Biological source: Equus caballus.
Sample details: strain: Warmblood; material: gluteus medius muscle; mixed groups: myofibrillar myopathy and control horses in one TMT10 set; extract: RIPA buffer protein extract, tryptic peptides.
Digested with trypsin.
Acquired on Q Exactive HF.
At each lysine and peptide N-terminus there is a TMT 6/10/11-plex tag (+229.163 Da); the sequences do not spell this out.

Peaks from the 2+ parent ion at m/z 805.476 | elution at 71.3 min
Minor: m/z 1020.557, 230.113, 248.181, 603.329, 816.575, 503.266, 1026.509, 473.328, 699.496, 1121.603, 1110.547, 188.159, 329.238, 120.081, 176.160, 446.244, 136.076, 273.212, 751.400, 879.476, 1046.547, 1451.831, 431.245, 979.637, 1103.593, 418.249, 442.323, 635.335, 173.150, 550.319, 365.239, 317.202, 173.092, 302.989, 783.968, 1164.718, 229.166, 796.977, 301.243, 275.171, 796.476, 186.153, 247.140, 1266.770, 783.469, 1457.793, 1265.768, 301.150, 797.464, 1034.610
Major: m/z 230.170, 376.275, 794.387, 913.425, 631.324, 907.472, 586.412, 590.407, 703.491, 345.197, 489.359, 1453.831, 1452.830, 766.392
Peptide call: DTGQYILTLK
Assignment confidence: very strong, 99%
Close rivals: none found
Elemental formula: C68[13C]8H126N14[15N]2O21
Monoisotopic mass: 1608.9493 Da
Backbone bonds with an ion: 9 of 9
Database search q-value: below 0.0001
Source protein: Titin (TTN, A0A5F5PKC5)
Residues: 26746-26755
Taxon: Equus caballus
Stretches of unproven order: none
Fragment assignments: {"376.275": "y1+", "489.359": "y2+", "590.407": "y3+", "703.491": "y4+", "816.575": "y5+", "979.637": "y6+", "1164.718": "y8+", "1265.768": "y9+", "345.197": "b1+", "446.244": "b2+", "503.266": "b3+", "631.324": "b4+", "794.387": "b5+", "907.472": "b6+", "1020.557": "b7+", "1121.603": "b8+", "1103.593": "b8-H2O+", "317.202": "a1+", "418.249": "a2+", "603.329": "a4+", "766.392": "a5+", "879.476": "a6+", "796.476": "prec-H2O++", "136.076": "imm. Y", "230.170": "intact tag", "796.977": "prec-H2O++ iso1", "1266.770": "y9+ iso1"}